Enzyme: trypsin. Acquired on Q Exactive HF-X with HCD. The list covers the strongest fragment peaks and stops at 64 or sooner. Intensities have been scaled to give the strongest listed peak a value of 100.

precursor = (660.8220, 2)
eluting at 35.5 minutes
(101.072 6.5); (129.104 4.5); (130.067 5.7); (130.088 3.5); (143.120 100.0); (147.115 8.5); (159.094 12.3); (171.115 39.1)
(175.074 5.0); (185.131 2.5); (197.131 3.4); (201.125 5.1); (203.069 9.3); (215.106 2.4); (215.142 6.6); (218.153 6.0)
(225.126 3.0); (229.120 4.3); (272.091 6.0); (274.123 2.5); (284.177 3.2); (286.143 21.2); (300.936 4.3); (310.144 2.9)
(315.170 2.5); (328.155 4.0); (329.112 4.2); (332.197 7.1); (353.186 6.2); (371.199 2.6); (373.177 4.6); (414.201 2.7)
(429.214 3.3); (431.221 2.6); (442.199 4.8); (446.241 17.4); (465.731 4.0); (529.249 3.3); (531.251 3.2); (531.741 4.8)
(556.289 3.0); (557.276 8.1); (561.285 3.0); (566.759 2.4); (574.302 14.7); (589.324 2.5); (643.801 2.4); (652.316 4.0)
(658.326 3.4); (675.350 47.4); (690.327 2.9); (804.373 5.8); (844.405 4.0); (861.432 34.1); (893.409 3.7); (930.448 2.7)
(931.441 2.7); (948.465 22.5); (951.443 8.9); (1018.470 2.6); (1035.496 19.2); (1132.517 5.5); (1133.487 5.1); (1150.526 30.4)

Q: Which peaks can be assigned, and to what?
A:
ion	m/z
y1 +K	147.115
y2 +A	218.153
y3 +N	332.197
y4 +N	446.241
y5 +Q	574.302
y6 +T	675.350
y7 +W	861.432
y7++	431.221
y8 +S	948.465
y9 +S	1035.496
y10 +D	1150.526
b2 +GI	171.115
b3 +D	286.143
b4 +S	373.177
y1-H2O	129.104
y1-NH3	130.088
y2-NH3	201.125
y3-NH3	315.170
y4-NH3	429.214
y5-NH3	557.276
y6-NH3	658.326
y7-NH3	844.405
y8-H2O	930.448
y8-NH3	931.441
y8-H2O++	465.731
y9-NH3	1018.470
y10-H2O	1132.517
y10-H2O++	566.759
b5-H2O	442.199
a2	143.120
int. SS	175.074
int. DS	203.069
int. ID	229.120
int. SW	274.123
Q immonium	101.072
W immonium	159.094

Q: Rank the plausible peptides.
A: GIDSSWTQNNAK (near certain, 99%)

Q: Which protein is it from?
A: Nitroreductase family protein (KIJ12_00810, A0A9Q3SX59, Leuconostoc gasicomitatum), residues 212 to 223 (not unique: other genes encoding it, 1).